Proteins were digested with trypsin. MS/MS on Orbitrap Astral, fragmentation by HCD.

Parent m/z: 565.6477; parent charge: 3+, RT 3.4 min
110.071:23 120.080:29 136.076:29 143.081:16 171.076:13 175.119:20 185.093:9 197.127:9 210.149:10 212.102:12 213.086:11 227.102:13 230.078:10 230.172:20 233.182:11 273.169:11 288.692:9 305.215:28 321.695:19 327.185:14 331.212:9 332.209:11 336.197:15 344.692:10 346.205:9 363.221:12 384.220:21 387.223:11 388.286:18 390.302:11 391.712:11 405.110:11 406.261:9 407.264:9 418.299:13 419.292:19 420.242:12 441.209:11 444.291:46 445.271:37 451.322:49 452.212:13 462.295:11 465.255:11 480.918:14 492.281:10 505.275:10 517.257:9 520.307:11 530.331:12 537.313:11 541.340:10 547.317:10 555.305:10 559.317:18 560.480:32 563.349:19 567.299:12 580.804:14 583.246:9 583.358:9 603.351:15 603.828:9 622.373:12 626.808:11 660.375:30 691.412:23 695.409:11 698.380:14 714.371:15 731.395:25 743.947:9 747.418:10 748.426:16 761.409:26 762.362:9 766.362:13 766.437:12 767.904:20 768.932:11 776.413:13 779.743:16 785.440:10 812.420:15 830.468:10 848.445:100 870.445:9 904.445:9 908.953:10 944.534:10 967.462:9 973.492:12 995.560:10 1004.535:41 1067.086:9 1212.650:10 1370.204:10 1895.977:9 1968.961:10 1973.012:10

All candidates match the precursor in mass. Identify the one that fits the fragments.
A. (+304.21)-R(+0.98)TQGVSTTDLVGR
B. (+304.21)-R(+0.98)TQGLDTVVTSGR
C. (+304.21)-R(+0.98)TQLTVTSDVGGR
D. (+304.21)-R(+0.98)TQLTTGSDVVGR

(A)
Per candidate, the matched b and y ions number 13 for A, 7 for B, 6 for C and 7 for D.

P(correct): 90%
Fragment annotation: 175.119 is y1+ | 331.212 is y3+ | 444.291 is y4+ | 559.317 is y5+ | 660.375 is y6+ | 761.409 is y7+ | 848.445 is y8+ | 1004.535 is y10+ | 462.295 is b1+ | 563.349 is b2+ | 691.412 is b3+ | 346.205 is b3++ | 748.426 is b4+ | 465.255 is y9-H2O++ | 273.169 is b2-H2O++ | 731.395 is b4-NH3+ | 830.468 is b5-NH3+ | 305.215 is whole tag